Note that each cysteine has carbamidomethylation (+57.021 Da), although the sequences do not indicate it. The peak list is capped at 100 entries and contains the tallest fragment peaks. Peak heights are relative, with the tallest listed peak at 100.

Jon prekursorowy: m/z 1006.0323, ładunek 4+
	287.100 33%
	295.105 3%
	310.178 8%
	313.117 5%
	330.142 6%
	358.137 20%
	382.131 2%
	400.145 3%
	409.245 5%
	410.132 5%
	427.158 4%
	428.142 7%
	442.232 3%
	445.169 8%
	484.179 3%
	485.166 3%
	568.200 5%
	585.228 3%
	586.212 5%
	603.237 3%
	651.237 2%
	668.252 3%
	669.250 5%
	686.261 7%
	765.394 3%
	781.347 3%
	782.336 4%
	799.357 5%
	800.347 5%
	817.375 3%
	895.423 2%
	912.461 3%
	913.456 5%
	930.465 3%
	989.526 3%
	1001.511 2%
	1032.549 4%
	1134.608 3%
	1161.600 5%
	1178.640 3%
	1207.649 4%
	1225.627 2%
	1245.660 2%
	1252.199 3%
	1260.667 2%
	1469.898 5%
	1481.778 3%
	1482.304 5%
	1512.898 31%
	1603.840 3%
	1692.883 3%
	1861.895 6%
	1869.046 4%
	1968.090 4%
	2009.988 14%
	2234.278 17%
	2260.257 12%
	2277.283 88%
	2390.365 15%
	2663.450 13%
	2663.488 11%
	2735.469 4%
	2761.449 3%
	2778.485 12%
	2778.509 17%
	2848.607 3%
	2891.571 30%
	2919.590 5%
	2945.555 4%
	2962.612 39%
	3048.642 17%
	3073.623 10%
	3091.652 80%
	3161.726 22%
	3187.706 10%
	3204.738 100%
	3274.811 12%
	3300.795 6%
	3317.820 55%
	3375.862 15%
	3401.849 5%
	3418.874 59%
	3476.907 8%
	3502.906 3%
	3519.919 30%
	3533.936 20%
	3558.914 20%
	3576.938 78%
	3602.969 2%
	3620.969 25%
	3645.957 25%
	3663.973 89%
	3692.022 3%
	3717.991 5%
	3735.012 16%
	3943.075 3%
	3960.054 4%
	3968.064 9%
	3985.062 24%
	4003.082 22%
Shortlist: none found

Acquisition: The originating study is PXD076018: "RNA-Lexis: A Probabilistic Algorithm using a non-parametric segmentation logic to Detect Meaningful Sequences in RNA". Source organism: Homo sapiens. Cleaved with trypsin. Measurements were performed with Orbitrap Exploris 480 as the instrument. Peaks come from MaxQuant's processed lists, in which most multiply charged fragments are given as 1+.